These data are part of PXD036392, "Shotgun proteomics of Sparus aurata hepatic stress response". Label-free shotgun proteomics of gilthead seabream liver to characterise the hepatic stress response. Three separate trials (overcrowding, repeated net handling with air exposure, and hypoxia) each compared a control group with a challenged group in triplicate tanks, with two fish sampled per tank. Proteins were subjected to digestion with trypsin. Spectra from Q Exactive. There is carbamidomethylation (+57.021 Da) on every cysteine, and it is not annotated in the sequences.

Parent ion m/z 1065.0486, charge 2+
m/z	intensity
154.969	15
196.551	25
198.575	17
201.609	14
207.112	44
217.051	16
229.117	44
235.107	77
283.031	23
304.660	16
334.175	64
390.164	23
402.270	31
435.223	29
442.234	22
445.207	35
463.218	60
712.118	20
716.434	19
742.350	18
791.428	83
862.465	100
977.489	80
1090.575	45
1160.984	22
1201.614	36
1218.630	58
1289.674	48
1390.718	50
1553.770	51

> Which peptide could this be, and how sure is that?
#1 SFVEIYTAQLDAPYEAALK | near certain

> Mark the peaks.
mz,ion
207.112,a2
229.117,VE internal
235.107,b2
334.175,b3
390.164,PYE internal
402.270,y4
435.223,a4
445.207,b4-H2O
463.218,b4
791.428,y7
862.465,y8
977.489,y9
1090.575,y10
1201.614,y11-NH3
1218.630,y11
1289.674,y12
1390.718,y13
1553.770,y14

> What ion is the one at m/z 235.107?
m/z 235.107, ion b2, the first 2 residues (SF), charge 1+.

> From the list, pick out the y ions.
y4, y7, y8, y9, y10, y11, y12, y13 and y14.

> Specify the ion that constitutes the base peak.
The ion at m/z 862.465 is y8, corresponding to the last 8 residues (APYEAALK), charge 1+.

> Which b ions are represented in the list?
b2, b3 and b4.